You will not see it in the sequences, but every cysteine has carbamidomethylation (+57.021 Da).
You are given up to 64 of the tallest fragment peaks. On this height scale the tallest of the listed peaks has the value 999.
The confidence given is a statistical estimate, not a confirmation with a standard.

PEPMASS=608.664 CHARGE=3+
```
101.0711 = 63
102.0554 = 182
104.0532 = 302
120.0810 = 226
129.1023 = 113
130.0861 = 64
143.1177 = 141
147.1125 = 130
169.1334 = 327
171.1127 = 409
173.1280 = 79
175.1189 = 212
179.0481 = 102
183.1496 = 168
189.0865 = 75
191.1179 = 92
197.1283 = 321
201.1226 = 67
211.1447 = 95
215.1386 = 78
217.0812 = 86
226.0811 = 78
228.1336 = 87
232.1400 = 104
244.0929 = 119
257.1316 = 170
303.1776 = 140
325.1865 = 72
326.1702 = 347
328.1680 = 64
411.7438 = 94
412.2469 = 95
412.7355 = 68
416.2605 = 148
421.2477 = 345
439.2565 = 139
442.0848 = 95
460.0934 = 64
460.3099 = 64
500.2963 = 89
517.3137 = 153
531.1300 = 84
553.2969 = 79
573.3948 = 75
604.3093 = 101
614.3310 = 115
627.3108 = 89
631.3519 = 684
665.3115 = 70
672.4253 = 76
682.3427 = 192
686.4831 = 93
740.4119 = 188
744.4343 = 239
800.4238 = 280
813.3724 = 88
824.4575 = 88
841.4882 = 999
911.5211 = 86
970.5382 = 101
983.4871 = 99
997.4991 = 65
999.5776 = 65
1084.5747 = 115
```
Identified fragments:
y(1) 175.1189
y(2) 303.1776
y(3) 416.2605
y(4) 517.3137
y(5) 631.3519
y(6) 744.4343
y(7) 841.4882
y(7) 2+ 421.2477
y(8) 970.5382
y(9) 1084.5747
b(2) 171.1127
b(6) 627.3108
b(9) 983.4871
y(5)-NH3 614.3310
y(7)-NH3 824.4575
y(7)-H2O 2+ 412.2469
y(7)-NH3 2+ 412.7355
a(2) 143.1177
int(PV-CO) 169.1334
int(PL-CO) 183.1496
int(PV) 197.1283
int(PL) 211.1447
int(TL) 215.1386
int(NE-H2O) 226.0811
int(LN) 228.1336
int(NE) 244.0929
int(PLN) 325.1865
int(PVE) 326.1702
int(MPV) 328.1680
int(PVEL) 439.2565
int(PVELN) 553.2969
int(PVELNE) 682.3427
imm(Q) 101.0711
imm(E) 102.0554
imm(M) 104.0532
First choice: VAMPVELNEPLNTLQR (prob. 99%)
PTMs: none; Elemental formula: C79H134N22O25S; Theoretical neutral mass: 1822.9611 Da; Intensity explained: 70%; Backbone bonds with an ion: 11 of 15; From protein: Oxysterol-binding protein-related protein 3 (OSBPL3, Q9H4L5); Protein positions: 543-558; Protein's organism: Homo sapiens; Neutral mass: 1822.970 Da; Residues the ladder does not order: V1-A2, M3-E6

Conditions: The material is from Homo sapiens. Recorded for this sample: material: colorectal tissue, microdissected cells (FFPE); clinical group: adenoma. The protease here was trypsin. MS2 fragmentation method: HCD.